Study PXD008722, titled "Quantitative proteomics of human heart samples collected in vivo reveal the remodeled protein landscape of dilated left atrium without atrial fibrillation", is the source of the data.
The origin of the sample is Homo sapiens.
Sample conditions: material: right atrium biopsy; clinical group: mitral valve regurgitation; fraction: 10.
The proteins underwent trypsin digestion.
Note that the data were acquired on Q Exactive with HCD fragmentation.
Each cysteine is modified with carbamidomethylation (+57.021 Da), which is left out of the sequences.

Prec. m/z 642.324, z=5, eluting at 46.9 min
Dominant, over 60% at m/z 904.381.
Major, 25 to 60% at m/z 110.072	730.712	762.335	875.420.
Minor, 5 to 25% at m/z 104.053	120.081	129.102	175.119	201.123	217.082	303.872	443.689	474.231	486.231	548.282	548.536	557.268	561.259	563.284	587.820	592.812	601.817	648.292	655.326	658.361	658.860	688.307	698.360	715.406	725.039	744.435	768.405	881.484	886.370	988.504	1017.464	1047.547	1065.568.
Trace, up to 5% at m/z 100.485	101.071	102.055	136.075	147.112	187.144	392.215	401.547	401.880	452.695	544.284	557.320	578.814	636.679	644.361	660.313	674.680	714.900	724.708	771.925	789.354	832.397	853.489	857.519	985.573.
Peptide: AREEAMTDLPAGDRLTGIPSHILNSSPSDR as its M+1 isotope
Chance of being right: 0.99
Lower-ranked matches: none close
Modified residues: none
Formula: C133H220N42O48S
Cleavages seen: 17 of 29
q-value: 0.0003
Source protein: Death domain-containing protein CRADD (CRADD, P78560)
Protein positions: 89-118
Protein's organism: Homo sapiens
Observed mass: 3206.584 Da (M+1 peak)
Residues whose order the peaks leave open: A1-E4, G12-I18, P19-S20, P27-D29
Ion assignments: y1+ at 175.119, y4+ at 474.231, y5+ at 561.259, y6+ at 648.292, y7+ at 762.335, y8+ at 875.420, y9+ at 988.504, y10++ at 563.284, y12++ at 655.326, y19+++ at 674.680, y20+++ at 698.360, y21+++ at 730.712, y22+++ at 768.405, b4+ at 486.231, b5+ at 557.268, b6+ at 688.307, b7+ at 789.354, b8+ at 904.381, b8++ at 452.695, b9+ at 1017.464, b8-H2O+ at 886.370, b8-H2O++ at 443.689, a6+ at 660.313, int TD at 217.082, imm E at 102.055, imm M at 104.053, imm H at 110.072